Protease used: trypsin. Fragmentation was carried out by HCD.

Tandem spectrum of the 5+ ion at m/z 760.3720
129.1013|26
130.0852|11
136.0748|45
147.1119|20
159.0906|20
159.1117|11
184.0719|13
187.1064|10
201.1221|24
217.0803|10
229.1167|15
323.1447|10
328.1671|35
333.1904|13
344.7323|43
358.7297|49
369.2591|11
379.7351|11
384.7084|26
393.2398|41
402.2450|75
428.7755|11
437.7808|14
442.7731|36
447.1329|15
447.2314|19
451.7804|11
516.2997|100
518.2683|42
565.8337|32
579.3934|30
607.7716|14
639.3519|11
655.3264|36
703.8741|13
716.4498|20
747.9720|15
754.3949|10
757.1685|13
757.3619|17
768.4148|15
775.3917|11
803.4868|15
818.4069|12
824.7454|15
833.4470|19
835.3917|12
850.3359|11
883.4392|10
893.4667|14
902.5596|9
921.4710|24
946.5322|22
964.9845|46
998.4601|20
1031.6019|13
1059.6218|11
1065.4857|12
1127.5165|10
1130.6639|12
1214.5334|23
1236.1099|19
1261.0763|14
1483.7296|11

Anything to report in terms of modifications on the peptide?
Yes - oxidation on M11.

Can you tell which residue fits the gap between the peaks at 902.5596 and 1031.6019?
The residue mass of glutamate (E) is 129.0426, which matches the gap of 129.0423.

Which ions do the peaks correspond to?
y1 at 147.11, y2 at 333.19, y3 at 447.23, y4 at 518.27, y5 at 655.33, y5 2+ at 328.17, y6 at 768.41, y6 2+ at 384.71, y7 at 883.44, y8 at 998.46, y10 at 1214.53, y10 2+ at 607.77, y21 2+ at 1261.08, b3 at 369.26, b5 at 579.39, b6 at 716.45, b6 2+ at 358.73, b7 at 803.49, b7 2+ at 402.25, b8 at 902.56, b8 2+ at 451.78, b9 at 1031.60, b9 2+ at 516.30, b10 at 1130.66, b10 2+ at 565.83, b11 2+ at 639.35, b12 2+ at 703.87, b13 2+ at 754.39, b21 2+ at 1236.11, y1-H2O at 129.10, y1-NH3 at 130.09, b7-H2O 2+ at 393.24, b8-H2O 2+ at 442.77, internal SV-CO at 159.11, internal SV at 187.11, internal IS at 201.12, internal SE at 217.08, internal VE at 229.12, internal HAN at 323.14, internal SEDD at 447.13, imm. W at 159.09

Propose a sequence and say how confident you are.
1) LVRPLHSVEVM[Oxidation]ETETARFETEISEDDIHANWK (confidence 99%)

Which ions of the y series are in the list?
y1, y2, y3, y4, y5, y6, y7, y8, y10 and y21.

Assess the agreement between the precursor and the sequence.
The theoretical value, m/z 760.3746, yields a relative error of -3.4 ppm.

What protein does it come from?
Titin (TTN, Q8WZ42), residues 13036 to 13067.